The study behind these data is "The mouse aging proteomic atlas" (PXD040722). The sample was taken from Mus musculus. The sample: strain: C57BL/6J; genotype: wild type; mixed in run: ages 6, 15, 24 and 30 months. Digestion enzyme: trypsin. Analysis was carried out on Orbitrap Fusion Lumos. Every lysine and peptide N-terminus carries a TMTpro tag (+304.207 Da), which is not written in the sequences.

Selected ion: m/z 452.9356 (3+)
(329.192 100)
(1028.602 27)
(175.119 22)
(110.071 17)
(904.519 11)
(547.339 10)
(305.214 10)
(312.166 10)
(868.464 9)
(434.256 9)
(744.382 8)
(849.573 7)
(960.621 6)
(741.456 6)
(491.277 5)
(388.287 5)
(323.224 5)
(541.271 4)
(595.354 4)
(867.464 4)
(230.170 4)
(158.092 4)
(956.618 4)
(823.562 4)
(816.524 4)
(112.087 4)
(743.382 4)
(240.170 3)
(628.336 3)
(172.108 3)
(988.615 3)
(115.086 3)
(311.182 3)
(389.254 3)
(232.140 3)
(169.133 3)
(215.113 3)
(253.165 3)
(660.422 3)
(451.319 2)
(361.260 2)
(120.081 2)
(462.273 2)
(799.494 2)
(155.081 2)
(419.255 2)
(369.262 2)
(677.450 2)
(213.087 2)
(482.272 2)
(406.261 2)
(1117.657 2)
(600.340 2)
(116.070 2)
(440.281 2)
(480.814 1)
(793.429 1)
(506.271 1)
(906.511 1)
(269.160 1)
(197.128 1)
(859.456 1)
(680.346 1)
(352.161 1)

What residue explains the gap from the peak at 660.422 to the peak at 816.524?
Taking the difference yields 156.102, in agreement with arginine (R), residue mass 156.101.

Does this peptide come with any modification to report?
Nope.

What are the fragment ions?
175.119 [y1], 232.140 [y2], 329.192 [y3], 541.271 [y5], 462.273 [y8(2+)], 434.256 [b1], 547.339 [b2], 660.422 [b3], 816.524 [b4], 1028.602 [b6], 158.092 [y1-NH3], 215.113 [y2-NH3], 311.182 [y3-H2O], 312.166 [y3-NH3], 680.346 [y6-NH3], 793.429 [y7-NH3], 906.511 [y8-NH3], 799.494 [b4-NH3], 406.261 [a1], 155.081 [int. PG], 213.087 [int. PD], 482.272 [int. LRPD], 112.087 [imm(R-NH3)], 305.214 [tag ion]

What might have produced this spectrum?
ELLRPDPGR
Est. probability: 0.99

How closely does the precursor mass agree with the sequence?
The computed m/z is 452.9355; the error is therefore +0.3 ppm.

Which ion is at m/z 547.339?
m/z 547.339 corresponds to b2, i.e. the first 2 residues (EL), charge 1+.

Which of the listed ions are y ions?
y1, y2, y3, y5 and y8.